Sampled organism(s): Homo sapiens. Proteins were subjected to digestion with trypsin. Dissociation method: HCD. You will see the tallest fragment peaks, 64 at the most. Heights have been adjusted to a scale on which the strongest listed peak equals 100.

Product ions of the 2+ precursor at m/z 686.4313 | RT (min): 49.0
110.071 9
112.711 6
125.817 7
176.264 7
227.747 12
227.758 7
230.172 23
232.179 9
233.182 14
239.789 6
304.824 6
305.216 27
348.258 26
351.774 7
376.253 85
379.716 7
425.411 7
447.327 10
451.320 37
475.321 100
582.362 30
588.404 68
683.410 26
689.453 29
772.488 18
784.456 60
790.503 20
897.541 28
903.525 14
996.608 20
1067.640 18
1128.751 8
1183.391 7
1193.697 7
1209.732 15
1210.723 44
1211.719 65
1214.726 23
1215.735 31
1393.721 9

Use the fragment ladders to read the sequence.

Precursor: m/z 686.4313; charge: 2+; neutral mass: 1370.848 Da.

y ladder, starting at 19.018 for water plus a proton, read from the C-terminus:
y1 451.320: +432.302 = K(+304.21)
y2 582.362: +131.042 = M
y3 683.410: +101.048 = T
y4 784.456: +101.046 = T
y5 897.541: +113.085 = L/I
y6 996.608: +99.067 = V
Delta (MH+ - last y): 375.25 = A with the terminal +304.21

In the b series, reading runs from the N-terminus and begins at a proton (1.007):
b1 376.253: +375.246 = A with the terminal +304.21
b2 475.321: +99.068 = V
b3 588.404: +113.083 = L/I
b4 689.453: +101.049 = T
b5 790.503: +101.050 = T
Going from the last b ion to the whole peptide (MH+ minus water): 563.34 = a gap, perhaps K(+304.21) + M

The spectrum is assigned to (tmtpro)-AVITTMK(tmtpro), calculated mass 1370.845 Da. The masses do not tell L from I, so that choice is not read from the ladders.

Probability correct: 99%
Interpreted peaks: 305.216: whole tag, 348.258: a1, 376.253: b1, 447.327: a2, 451.320: y1, 475.321: b2, 582.362: y2, 588.404: b3, 683.410: y3, 689.453: b4, 772.488: b5-H2O, 784.456: y4, 790.503: b5, 897.541: y5, 903.525: b6-H2O, 996.608: y6